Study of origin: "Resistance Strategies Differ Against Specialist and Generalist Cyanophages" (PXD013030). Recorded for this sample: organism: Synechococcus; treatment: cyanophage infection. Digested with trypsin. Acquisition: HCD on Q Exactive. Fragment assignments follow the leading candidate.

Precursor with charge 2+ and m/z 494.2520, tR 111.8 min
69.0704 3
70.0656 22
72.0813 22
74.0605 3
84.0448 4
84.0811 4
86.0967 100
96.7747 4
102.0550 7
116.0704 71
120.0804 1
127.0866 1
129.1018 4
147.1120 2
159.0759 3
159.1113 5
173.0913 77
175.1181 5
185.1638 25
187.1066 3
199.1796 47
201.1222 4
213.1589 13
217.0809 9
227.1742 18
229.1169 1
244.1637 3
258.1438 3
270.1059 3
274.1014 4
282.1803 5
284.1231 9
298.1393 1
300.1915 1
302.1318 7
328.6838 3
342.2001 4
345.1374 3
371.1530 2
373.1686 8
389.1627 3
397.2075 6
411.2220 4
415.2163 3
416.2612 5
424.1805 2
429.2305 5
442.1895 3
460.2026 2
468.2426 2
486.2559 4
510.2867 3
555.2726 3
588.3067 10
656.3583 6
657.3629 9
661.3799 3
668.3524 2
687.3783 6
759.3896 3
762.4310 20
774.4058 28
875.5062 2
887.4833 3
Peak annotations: 116.0704 is y1 +P, 173.0913 is y2 +G, 302.1318 is y3 +E, 389.1627 is y4 +S, 460.2026 is y5 +A, 227.1742 is b2 +II, 342.2001 is b3 +D, 429.2305 is b4 +S, 284.1231 is y3-H2O, 371.1530 is y4-H2O, 442.1895 is y5-H2O, 411.2220 is b4-H2O, 510.2867 is b5-H2O, 668.3524 is b7-H2O, 199.1796 is a2, 159.0759 is internal-AS, 159.1113 is internal-SV-CO, 187.1066 is internal-SV, 201.1222 is internal-ID-CO, 217.0809 is internal-SE, 229.1169 is internal-ID, 258.1438 is internal-SVA, 274.1014 is internal-SEG, 345.1374 is internal-ASEG, 373.1686 is internal-DSVA, 415.2163 is internal-IDSV, 70.0656 is P immonium, 72.0813 is V immonium, 84.0448 is E-H2O immonium, 86.0967 is L/I immonium, 102.0550 is E immonium
Potential peptides:
* IIDSVASEGP | 99%
PTMs: none
Monoisotopic mass: 986.4920 Da
Bond coverage: 8 of 9
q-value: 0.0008
Residues the ladder does not order: none